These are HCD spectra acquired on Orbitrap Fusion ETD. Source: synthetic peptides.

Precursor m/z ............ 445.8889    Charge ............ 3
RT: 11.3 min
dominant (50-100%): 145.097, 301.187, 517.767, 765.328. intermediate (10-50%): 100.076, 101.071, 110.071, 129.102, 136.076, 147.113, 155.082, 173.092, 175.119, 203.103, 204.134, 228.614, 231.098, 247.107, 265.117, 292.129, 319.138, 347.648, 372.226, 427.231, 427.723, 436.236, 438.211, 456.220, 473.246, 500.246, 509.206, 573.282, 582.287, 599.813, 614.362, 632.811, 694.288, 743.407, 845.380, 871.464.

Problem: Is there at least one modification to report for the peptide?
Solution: No.

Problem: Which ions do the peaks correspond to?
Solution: 147.113 (y1) | 204.134 (y2) | 301.187 (y3) | 372.226 (y4) | 614.362 (y6) | 743.407 (y7) | 871.464 (y8) | 436.236 (y8++) | 517.767 (y9++) | 582.287 (y10++) | 632.811 (y11++) | 173.092 (b2) | 129.102 (y1-H2O) | 427.231 (y8-H2O++) | 427.723 (y8-NH3++) | 573.282 (y10-H2O++) | 155.082 (b2-H2O) | 145.097 (a2) | 203.103 (internal TE-CO) | 231.098 (internal TE) | 292.129 (internal YQ) | 500.246 (internal QENK) | 101.071 (imm. Q) | 136.076 (imm. Y)

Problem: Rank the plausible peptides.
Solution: ATEYQENKAPGK, very high, 99%

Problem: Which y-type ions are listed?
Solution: y1, y2, y3, y4, y6, y7, y8, y9, y10 and y11.

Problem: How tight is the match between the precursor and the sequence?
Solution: m/z (calc) = 445.8895; error = -1.3 ppm.

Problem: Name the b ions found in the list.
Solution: b2.